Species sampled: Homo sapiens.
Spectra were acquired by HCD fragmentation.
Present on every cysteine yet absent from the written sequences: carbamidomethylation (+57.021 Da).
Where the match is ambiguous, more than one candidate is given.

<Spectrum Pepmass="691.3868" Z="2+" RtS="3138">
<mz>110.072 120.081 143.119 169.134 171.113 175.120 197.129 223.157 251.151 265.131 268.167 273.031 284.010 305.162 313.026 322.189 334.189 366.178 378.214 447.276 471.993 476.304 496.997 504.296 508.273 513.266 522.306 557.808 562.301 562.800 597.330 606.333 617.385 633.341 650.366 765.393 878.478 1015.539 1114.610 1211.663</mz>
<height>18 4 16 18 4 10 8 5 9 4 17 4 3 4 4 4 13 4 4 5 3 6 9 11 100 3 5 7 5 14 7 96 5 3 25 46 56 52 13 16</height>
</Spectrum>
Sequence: GLPVHLDQSIFR [secure, 99%]
Modifications: none
Formula: C63H100N18O17
Calculated mass: 1380.7514 Da
Intensity explained: 92%
Protein match: Angiogenin (ANG, P03950)
Location: 134-145
Taxon: Homo sapiens
Measured neutral mass: 1380.759 Da
Order taken from the database: G1-L2, S9-I10
Ion assignments:
- 175.120: y1
- 322.189: y2
- 522.306: y4
- 650.366: y5
- 765.393: y6
- 878.478: y7
- 1015.539: y8
- 508.273: y8^2
- 1114.610: y9
- 557.808: y9^2
- 1211.663: y10
- 606.333: y10^2
- 171.113: b2
- 268.167: b3
- 504.296: b5
- 617.385: b6
- 305.162: y2-NH3
- 633.341: y5-NH3
- 597.330: y10-H2O^2
- 143.119: a2
- 476.304: a5
- 169.134: int(PV-CO)
- 197.129: int(PV)
- 223.157: int(HL-CO)
- 251.151: int(HL)
- 334.189: int(PVH)
- 366.178: int(HLD)
- 447.276: int(LPVH)
- 562.301: int(PVHLD)
- 110.072: Imm-H
- 120.081: Imm-F